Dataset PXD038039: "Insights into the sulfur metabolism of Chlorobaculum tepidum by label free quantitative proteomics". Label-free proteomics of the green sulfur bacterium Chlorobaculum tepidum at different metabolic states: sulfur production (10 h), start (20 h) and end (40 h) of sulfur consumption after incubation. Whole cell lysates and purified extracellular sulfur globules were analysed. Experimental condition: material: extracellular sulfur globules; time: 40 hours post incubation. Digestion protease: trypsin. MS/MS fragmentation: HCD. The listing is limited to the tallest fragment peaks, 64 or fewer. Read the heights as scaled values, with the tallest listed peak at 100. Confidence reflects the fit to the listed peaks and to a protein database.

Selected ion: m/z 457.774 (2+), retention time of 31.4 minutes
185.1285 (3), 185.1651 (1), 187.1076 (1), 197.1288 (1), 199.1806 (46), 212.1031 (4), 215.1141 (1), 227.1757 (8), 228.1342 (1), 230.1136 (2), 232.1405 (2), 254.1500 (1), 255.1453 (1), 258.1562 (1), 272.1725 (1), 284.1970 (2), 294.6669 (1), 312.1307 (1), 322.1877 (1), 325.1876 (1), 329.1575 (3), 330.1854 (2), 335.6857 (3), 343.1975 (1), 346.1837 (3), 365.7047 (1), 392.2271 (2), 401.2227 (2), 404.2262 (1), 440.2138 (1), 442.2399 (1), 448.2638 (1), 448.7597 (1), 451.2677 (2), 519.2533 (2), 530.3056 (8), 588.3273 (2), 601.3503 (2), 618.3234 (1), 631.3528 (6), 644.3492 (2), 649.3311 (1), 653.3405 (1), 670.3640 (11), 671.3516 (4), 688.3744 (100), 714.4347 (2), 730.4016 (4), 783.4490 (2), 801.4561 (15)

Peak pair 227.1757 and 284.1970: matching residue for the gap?
The residue matching the gap of 57.0213 is glycine (G), residue mass 57.0215.

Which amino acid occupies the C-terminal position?
That is arginine (R).

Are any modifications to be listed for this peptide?
No, none to report.

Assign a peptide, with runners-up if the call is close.
IIGTALNGR (confident)

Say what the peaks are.
185.1285 = int AL; 199.1806 = a2; 212.1031 = int GTA-H2O; 215.1141 = y2-NH3; 227.1757 = b2; 228.1342 = int LN; 230.1136 = int GTA; 232.1405 = y2; 284.1970 = b3; 329.1575 = y3-NH3; 335.6857 = y7-H2O(2+); 343.1975 = int IGTA; 346.1837 = y3; 392.2271 = y8-H2O(2+); 442.2399 = y4-NH3; 530.3056 = y5; 631.3528 = y6; 670.3640 = y7-H2O; 671.3516 = y7-NH3; 688.3744 = y7; 783.4490 = y8-H2O; 801.4561 = y8